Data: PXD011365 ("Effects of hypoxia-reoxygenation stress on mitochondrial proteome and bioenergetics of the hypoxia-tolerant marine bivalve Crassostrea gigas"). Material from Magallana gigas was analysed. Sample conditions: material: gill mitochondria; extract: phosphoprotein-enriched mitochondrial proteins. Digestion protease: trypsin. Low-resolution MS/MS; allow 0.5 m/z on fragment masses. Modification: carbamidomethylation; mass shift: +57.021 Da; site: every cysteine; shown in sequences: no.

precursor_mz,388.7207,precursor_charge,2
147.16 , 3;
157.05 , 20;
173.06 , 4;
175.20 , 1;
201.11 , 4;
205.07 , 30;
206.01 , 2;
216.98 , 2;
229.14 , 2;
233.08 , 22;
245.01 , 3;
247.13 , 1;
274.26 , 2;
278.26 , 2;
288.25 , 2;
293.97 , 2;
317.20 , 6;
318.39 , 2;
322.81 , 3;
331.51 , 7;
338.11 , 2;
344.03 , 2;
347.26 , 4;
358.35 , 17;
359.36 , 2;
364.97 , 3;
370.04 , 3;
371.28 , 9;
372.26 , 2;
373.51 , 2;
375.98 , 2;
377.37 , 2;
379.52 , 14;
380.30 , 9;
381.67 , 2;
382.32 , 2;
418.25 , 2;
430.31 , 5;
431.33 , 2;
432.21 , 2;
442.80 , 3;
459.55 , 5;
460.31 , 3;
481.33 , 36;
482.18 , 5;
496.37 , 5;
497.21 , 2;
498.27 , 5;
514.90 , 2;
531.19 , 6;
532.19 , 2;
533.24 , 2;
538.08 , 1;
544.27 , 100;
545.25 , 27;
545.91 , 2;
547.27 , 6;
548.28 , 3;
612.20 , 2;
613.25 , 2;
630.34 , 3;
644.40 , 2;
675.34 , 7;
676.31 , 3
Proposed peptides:
1. TMNIGIK	about even
2. TMNLGIK	about even
Observed mass: 775.427 Da
Fragment ions under the best match:
y1 147.16
a2 205.07
b2 233.08
y3 317.20
b3 347.26
parent-18(2+) 379.52
y4 430.31
y4 isotope 431.33
y5 544.27
y5 isotope 545.25
b6-17 613.25
b6 630.34
y6 675.34
y6 isotope 676.31